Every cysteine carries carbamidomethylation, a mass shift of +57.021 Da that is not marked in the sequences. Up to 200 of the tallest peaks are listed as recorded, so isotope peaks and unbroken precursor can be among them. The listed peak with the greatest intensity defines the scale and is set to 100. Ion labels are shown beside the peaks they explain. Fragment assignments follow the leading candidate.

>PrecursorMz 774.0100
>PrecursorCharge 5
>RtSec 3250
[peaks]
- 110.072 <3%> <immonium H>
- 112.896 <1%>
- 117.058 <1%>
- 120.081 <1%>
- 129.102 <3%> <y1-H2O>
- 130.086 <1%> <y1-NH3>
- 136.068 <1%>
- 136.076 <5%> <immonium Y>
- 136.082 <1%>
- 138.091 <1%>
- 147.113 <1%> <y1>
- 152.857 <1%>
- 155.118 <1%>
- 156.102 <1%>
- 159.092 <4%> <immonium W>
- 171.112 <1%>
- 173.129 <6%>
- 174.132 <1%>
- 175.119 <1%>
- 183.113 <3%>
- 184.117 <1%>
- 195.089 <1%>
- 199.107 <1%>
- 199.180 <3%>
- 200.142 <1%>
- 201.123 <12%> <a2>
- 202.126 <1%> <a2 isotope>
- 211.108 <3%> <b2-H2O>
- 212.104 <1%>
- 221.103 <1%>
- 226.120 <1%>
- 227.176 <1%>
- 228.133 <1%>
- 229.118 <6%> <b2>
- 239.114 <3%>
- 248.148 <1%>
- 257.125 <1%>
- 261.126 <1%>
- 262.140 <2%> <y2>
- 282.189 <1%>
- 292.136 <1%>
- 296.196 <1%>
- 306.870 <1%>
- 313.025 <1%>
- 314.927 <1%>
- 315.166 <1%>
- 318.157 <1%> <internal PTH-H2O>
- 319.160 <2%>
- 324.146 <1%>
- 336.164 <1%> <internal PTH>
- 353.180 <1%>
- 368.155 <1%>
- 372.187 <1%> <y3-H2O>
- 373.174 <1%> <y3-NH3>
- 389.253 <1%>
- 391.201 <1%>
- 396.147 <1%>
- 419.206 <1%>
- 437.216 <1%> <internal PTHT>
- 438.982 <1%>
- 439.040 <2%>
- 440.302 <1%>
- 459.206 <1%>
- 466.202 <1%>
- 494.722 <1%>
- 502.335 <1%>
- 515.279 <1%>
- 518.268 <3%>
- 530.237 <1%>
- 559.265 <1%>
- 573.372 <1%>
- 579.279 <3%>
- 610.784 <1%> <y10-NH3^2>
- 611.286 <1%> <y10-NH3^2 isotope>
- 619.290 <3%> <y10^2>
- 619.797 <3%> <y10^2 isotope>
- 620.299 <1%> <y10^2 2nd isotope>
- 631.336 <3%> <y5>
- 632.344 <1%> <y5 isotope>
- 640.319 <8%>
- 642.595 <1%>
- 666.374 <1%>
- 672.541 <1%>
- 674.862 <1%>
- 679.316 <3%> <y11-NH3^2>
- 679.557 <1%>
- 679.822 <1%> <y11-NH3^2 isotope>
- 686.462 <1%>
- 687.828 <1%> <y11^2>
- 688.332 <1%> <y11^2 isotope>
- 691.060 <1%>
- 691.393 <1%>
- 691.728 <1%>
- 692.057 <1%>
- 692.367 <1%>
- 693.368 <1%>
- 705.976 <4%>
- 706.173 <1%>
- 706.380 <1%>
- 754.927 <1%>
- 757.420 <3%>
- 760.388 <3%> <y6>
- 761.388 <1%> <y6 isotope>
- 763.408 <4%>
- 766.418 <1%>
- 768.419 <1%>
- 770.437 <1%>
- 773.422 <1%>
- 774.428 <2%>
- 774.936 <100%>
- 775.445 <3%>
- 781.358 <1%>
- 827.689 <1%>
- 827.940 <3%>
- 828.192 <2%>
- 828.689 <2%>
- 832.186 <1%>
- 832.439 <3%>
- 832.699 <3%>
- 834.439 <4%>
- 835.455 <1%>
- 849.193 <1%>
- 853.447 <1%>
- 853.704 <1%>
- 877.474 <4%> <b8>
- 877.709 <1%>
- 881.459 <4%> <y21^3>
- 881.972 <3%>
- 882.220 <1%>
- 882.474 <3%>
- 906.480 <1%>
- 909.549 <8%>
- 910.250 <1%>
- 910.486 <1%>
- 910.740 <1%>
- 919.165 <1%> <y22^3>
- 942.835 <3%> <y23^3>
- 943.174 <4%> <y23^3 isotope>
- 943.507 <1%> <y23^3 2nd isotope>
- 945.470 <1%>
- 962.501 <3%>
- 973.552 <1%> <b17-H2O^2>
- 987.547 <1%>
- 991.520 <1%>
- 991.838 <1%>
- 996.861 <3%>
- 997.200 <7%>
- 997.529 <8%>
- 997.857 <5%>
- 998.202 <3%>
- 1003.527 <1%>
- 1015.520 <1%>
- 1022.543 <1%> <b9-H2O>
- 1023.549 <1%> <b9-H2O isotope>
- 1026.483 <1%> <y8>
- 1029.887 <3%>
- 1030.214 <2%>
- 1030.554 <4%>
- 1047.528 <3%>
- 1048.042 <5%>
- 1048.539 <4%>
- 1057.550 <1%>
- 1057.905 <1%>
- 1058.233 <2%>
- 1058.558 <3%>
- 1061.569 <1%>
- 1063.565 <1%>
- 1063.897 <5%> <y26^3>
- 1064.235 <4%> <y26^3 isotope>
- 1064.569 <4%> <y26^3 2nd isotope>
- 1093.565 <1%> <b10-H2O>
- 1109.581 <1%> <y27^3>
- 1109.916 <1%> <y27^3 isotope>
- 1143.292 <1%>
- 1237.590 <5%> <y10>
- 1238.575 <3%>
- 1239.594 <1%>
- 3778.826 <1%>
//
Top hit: EVIPTHTVYALN[+0.9840]IERIITKLWHPNHEELQQDK, probability 85%
Mods: deamidation on N12 | Calculated monoisotopic mass: 3865.0163 Da | Error: -0.7 ppm | Intensity explained: 25% | Cleavages seen: 14 of 31 | Protein's organism: Homo sapiens | Stretches of unproven order: E1-V2, I3-T5, T7-V8, N12-W21, P23-N24, H25-E26, L28-Q30

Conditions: The sample analysed here came from Homo sapiens. The sample was digested using trypsin. Fragmented by HCD.